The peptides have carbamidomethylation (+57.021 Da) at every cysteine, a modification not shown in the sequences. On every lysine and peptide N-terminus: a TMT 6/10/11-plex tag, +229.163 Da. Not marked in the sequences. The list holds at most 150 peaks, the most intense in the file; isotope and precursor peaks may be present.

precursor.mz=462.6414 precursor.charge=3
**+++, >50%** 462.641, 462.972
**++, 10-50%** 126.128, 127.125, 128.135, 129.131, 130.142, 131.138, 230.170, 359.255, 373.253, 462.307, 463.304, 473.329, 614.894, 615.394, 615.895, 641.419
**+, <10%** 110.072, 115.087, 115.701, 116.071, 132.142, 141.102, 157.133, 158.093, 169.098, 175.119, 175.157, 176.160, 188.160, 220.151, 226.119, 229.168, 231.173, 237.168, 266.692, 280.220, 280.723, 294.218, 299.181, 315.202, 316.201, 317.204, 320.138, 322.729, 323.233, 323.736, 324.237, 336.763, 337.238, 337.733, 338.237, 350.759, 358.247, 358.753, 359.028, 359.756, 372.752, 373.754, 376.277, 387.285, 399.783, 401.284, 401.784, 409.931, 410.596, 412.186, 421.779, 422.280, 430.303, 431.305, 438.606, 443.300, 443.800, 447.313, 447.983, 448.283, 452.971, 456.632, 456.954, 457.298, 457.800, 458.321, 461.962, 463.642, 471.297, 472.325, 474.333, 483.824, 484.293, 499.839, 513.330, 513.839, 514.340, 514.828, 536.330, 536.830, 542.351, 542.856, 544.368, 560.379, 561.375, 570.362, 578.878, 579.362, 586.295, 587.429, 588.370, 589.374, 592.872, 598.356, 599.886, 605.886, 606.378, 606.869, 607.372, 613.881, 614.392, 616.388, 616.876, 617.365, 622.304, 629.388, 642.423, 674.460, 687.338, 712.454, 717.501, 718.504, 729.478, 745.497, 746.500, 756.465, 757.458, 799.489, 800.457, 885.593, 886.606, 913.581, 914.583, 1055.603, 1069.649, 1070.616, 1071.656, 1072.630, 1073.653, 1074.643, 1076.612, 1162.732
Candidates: {"KSAPAPK": "98%"}
Molecular formula: C55[13C]12H115N12[15N]3O15
Calculated monoisotopic mass: 1384.9011 Da
Mass error: +0.9 ppm
Cleavages seen: 6 of 6
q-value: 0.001
Peptide ends: one end was not made by the enzyme
Fragment matches: 126.128: reporter | 127.125: reporter | 128.135: reporter | 129.131: reporter | 130.142: reporter | 131.138: reporter | 132.142: reporter 13C | 230.170: cleaved tag | 231.173: cleaved tag 13C | 237.168: y2++ | 294.218: b1++ | 337.733: b2++ | 338.237: b2++ 13C | 373.253: b3++ | 373.754: b3++ 13C | 376.277: y1 | 421.779: b4++ | 422.280: b4++ 13C | 457.298: b5++ | 457.800: b5++ 13C | 462.641: parent+++ | 462.972: parent+++ 13C | 463.304: parent+++ 13C2 | 463.642: parent+++ 13C3 | 473.329: y2 | 474.333: y2 13C | 544.368: y3 | 587.429: b1 | 641.419: y4 | 642.423: y4 13C | 674.460: b2 | 712.454: y5 | 717.501: a3 | 718.504: a3 13C | 745.497: b3 | 746.500: b3 13C | 799.489: y6 | 885.593: a5 | 913.581: b5 | 914.583: b5 13C

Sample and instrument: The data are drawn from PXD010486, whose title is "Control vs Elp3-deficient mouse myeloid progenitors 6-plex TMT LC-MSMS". Species sampled: Mus musculus. The sample: material: bone marrow myeloid progenitor cells (Lineage- Sca1- Kit+); genotypes mixed: control (Elp3 floxed) and Elp3-deficient (Elp3 floxed vav-iCre), 3 each. Proteins were cut into peptides with trypsin. Tandem mass spectra were obtained on Q Exactive.